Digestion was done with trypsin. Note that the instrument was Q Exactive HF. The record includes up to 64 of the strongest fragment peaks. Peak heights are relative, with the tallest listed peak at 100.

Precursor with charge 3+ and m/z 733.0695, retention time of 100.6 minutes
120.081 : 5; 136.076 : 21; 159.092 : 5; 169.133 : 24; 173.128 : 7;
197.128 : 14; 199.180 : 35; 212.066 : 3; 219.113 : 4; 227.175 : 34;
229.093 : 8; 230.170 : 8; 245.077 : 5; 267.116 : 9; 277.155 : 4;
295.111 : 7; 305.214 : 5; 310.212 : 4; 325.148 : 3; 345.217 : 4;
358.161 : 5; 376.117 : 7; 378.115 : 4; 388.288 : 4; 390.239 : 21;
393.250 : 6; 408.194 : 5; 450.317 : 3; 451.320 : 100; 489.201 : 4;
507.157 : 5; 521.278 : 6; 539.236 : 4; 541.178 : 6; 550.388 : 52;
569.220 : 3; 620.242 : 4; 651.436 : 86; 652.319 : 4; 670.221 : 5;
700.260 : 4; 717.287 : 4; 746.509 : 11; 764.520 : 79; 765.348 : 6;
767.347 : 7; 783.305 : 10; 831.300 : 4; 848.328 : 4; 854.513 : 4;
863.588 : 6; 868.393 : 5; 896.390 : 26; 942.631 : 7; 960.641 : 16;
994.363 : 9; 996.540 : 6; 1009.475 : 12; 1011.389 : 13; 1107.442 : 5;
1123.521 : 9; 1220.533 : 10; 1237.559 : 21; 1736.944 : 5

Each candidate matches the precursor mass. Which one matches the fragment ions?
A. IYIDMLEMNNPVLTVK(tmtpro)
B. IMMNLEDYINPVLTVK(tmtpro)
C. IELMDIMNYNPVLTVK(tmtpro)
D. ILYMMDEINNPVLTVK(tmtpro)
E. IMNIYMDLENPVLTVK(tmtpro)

D
b and y ions matched in the spectrum: 11 for A, 8 for B, 8 for C, 15 for D and 8 for E.

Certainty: very strong, 99%
Peak identities: y1 451.32 | y2 550.39 | y3 651.44 | y4 764.52 | y5 863.59 | y6 960.64 | b2 227.18 | b3 390.24 | b4 521.28 | b5 652.32 | b6 767.35 | b7 896.39 | b8 1009.48 | b9 1123.52 | b10 1237.56 | y4-H2O 746.51 | y6-H2O 942.63 | b10-NH3 1220.53 | a2 199.18 | a7 868.39 | int PV-CO 169.13 | int PV 197.13 | int NN 229.09 | int DE 245.08 | int YM-CO 267.12 | int LY 277.16 | int YM 295.11 | int PVL 310.21 | int DEI 358.16 | int MDE 376.12 | int MMD 378.12 | int LYM 408.19 | int MDEI 489.20 | int MMDE 507.16 | int LYMM 539.24 | int YMMD 541.18 | immonium Y 136.08 | whole tag 305.21